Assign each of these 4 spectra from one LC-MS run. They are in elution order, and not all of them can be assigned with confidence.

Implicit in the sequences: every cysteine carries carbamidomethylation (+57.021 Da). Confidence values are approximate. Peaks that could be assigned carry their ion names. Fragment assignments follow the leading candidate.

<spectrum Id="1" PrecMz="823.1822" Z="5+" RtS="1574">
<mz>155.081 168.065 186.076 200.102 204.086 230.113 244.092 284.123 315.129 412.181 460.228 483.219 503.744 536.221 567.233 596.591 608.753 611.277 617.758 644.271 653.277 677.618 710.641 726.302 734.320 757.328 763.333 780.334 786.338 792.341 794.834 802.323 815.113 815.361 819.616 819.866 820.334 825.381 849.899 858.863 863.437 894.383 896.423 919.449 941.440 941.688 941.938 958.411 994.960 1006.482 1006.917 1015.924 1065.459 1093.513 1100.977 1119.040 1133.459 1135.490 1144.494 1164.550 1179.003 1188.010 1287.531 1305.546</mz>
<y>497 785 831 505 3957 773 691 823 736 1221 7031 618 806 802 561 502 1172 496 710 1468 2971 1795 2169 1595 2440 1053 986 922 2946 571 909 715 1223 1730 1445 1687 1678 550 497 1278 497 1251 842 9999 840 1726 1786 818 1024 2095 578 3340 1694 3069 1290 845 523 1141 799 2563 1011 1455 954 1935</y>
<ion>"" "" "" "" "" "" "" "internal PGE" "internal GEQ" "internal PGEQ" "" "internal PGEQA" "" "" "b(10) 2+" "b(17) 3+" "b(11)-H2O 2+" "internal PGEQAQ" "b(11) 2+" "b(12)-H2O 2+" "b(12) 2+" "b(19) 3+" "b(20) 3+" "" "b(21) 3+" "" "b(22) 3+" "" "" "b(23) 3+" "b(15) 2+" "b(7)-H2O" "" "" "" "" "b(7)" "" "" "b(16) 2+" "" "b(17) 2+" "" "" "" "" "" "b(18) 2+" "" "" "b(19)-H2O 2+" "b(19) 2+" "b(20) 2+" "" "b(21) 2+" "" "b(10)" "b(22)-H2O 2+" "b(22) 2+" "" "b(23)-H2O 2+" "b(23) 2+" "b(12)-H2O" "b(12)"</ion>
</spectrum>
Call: EFHHGPDPTDTAPGEQAQDVASSPPESSFQKLAPSEYR at M+2
ID confidence: 90%
Monoisotopic mass: 4108.8675 Da

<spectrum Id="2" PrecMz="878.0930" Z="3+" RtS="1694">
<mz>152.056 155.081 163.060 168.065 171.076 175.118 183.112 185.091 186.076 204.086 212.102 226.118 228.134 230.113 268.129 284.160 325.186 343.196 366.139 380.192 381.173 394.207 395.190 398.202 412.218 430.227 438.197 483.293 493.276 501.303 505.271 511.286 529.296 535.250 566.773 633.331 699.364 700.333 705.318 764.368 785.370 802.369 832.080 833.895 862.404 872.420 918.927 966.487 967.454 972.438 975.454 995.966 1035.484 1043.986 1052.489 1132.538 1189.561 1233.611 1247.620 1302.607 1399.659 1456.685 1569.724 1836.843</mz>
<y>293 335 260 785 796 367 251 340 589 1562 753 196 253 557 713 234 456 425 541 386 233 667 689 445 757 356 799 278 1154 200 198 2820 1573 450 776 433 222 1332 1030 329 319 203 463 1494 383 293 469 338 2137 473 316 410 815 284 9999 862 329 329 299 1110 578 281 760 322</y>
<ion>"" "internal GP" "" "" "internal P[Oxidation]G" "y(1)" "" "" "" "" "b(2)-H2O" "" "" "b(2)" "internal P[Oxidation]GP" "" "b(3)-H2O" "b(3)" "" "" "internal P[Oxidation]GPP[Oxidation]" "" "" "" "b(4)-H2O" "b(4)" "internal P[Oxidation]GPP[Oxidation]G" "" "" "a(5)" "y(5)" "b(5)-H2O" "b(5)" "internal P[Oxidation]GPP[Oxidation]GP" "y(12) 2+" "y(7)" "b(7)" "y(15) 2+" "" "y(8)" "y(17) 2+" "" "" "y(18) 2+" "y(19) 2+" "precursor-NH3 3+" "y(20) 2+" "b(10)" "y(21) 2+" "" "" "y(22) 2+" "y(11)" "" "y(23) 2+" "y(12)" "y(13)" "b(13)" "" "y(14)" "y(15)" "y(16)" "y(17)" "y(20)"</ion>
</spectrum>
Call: QTISVP[Oxidation]GPP[Oxidation]GPP[Oxidation]GPP[Oxidation]GPP[Oxidation]GTMGASSGVR
ID confidence: 75%

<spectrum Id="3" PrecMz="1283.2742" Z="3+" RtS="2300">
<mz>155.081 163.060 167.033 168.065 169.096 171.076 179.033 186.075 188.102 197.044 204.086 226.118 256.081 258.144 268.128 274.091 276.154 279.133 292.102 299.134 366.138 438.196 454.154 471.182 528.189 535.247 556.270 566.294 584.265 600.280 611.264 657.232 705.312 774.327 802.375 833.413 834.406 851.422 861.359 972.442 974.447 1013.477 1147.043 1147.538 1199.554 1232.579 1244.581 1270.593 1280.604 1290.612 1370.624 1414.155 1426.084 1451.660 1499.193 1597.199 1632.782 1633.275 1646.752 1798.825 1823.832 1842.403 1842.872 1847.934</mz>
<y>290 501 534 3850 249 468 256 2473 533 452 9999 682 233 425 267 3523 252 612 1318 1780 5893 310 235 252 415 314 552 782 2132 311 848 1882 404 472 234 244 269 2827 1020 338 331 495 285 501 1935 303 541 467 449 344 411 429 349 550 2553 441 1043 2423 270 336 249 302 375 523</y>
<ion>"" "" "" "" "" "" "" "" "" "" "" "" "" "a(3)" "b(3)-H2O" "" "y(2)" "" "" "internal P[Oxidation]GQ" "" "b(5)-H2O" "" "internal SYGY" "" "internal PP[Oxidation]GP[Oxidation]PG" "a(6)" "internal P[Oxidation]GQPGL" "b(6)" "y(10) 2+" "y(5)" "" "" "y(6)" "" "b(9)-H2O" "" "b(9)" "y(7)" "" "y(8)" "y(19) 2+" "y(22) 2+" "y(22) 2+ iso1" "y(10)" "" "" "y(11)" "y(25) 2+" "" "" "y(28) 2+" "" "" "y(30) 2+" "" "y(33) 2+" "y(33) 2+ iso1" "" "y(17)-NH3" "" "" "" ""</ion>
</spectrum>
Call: DGIP[Oxidation]GQPGLP[Oxidation]GPP[Oxidation]GP[Oxidation]PGP[Oxidation]PGP[Oxidation]PGLGGNFAPQLSYGYDEK
ID confidence: 5%
Other contenders: DGIP[Oxidation]GQPGLP[Oxidation]GP[Oxidation]PGPP[Oxidation]GP[Oxidation]PGP[Oxidation]PGLGGNFAPQLSYGYDEK (5%); DGIP[Oxidation]GQPGLP[Oxidation]GP[Oxidation]PGP[Oxidation]PGPP[Oxidation]GP[Oxidation]PGLGGNFAPQLSYGYDEK (5%); DGIP[Oxidation]GQPGLP[Oxidation]GP[Oxidation]PGP[Oxidation]PGP[Oxidation]PGPP[Oxidation]GLGGNFAPQLSYGYDEK (5%)
Positional isomers that this scan does not fully resolve.

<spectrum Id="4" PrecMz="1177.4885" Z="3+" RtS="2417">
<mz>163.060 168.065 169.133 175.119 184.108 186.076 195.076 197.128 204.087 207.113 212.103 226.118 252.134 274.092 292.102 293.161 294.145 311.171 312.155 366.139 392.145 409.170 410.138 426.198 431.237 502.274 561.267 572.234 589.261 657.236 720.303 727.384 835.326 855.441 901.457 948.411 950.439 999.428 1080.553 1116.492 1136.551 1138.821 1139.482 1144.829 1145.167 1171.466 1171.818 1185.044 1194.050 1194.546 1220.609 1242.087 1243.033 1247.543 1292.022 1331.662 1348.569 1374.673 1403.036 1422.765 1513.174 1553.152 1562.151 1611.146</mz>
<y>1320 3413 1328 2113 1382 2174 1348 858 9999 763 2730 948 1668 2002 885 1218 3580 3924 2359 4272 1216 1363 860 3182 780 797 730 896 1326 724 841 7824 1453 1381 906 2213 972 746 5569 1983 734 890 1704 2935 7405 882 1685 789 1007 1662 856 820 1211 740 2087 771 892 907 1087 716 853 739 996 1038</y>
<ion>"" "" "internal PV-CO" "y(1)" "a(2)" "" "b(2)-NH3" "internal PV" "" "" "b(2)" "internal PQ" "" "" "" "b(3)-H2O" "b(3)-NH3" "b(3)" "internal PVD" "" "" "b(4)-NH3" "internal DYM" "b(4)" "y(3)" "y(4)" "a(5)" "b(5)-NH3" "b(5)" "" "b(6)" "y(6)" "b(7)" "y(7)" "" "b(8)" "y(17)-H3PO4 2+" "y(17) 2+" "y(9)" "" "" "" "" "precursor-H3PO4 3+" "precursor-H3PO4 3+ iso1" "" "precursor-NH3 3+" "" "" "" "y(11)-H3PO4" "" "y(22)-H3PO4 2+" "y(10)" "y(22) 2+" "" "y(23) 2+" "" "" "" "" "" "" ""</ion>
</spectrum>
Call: NPVDYMDLPFSSS[Phospho]PSRS[Phospho]ATAS[Phospho]PQQPQAQQR
ID confidence: 30%
Other contenders: NPVDYMDLPFSSS[Phospho]PS[Phospho]RSATAS[Phospho]PQQPQAQQR (25%); NPVDYMDLPFSSS[Phospho]PSRSAT[Phospho]AS[Phospho]PQQPQAQQR (15%); NPVDYMDLPFS[Phospho]SSPSRS[Phospho]ATAS[Phospho]PQQPQAQQR (5%)
Positional isomers that this scan does not fully resolve.

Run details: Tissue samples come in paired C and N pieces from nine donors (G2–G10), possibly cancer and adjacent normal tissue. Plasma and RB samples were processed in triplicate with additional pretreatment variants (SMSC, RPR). Proteolysis: trypsin. The method of fragmentation was HCD.